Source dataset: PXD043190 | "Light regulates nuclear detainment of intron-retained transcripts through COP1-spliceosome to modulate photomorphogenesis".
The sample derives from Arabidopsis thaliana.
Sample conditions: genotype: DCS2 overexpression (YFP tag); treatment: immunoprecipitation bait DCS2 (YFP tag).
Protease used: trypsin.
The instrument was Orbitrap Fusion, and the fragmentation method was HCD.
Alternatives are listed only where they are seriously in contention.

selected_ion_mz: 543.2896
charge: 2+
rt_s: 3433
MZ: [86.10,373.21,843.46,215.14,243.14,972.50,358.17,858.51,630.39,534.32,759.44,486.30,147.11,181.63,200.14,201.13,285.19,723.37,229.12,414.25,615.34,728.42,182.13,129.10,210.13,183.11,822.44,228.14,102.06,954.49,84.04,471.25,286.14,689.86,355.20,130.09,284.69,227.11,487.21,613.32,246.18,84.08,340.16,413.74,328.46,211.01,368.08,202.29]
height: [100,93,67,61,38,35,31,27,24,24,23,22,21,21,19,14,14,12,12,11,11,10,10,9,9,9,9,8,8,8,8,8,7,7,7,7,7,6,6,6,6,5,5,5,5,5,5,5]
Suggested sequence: IEDIELPEK
Est. probability: 99%
PTMs: none
Precursor mass error: -0.5 ppm
Intensity explained: 67%
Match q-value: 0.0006
Order not shown by the fragments: P7-E8
Fragment matches: 86.10 Imm-L/I, 373.21 y3, 843.46 y7, 215.14 a2, 243.14 b2, 972.50 y8, 358.17 b3, 486.30 y4, 147.11 y1, 201.13 internal DI-CO, 229.12 internal DI, 615.34 y5, 129.10 y1-H2O, 102.06 Imm-E, 954.49 y8-H2O, 84.04 Imm-E-H2O, 471.25 b4, 355.20 y3-H2O, 130.09 y1-NH3, 227.11 internal PE, 487.21 internal EDIE, 84.08 Imm-K-NH3, 340.16 b3-H2O